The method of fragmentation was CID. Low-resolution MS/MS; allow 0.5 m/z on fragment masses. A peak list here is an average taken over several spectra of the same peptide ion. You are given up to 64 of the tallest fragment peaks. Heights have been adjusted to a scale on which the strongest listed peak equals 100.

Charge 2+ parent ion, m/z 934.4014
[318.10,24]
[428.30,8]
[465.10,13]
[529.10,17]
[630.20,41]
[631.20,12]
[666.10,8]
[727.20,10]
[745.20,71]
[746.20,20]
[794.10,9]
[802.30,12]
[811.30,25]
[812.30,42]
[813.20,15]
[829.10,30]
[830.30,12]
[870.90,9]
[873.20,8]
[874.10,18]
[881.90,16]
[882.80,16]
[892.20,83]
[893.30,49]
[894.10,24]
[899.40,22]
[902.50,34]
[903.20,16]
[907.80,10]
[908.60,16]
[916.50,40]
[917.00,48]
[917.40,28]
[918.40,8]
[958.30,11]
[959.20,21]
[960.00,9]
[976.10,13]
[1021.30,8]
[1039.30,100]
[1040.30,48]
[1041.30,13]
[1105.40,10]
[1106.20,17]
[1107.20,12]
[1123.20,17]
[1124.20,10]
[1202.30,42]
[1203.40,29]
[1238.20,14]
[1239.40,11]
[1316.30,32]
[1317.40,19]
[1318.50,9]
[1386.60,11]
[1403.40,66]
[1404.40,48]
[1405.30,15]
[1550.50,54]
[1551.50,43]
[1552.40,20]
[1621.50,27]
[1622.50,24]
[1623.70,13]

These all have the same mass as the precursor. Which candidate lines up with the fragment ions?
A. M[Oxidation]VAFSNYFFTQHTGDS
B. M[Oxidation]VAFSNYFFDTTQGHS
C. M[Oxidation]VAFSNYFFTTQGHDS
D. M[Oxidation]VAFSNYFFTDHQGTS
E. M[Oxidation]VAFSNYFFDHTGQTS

B. Tally of matched b and y ions: 16 for A, 20 for B, 16 for C, 17 for D and 18 for E.

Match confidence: almost certain, 99%
What each peak is: 1039.30 is y(9); 892.20 is y(8); 745.20 is y(7); 1403.40 is y(12); 1550.50 is y(13); 893.30 is y(8) isotope; 1404.40 is y(12) isotope; 1040.30 is y(9) isotope; 1551.50 is y(13) isotope; 1202.30 is y(10); 630.20 is y(6); 1316.30 is y(11); 829.10 is b(7); 1203.40 is y(10) isotope; 1621.50 is y(14); 811.30 is y(14)^2 or b(7)-H2O; 1622.50 is y(14) isotope; 318.10 is b(3); 959.20 is b(8)-NH3; 746.20 is y(7) isotope; 1317.40 is y(11) isotope; 1123.20 is b(9); 529.10 is y(5); 881.90 is b(15)^2; 465.10 is b(4); 802.30 is y(14)-H2O^2; 631.20 is y(6) isotope; 958.30 is b(8)-H2O; 1105.40 is b(9)-H2O; 727.20 is y(7)-H2O; 1124.20 is b(9) isotope; 1021.30 is y(9)-H2O; 666.10 is b(6)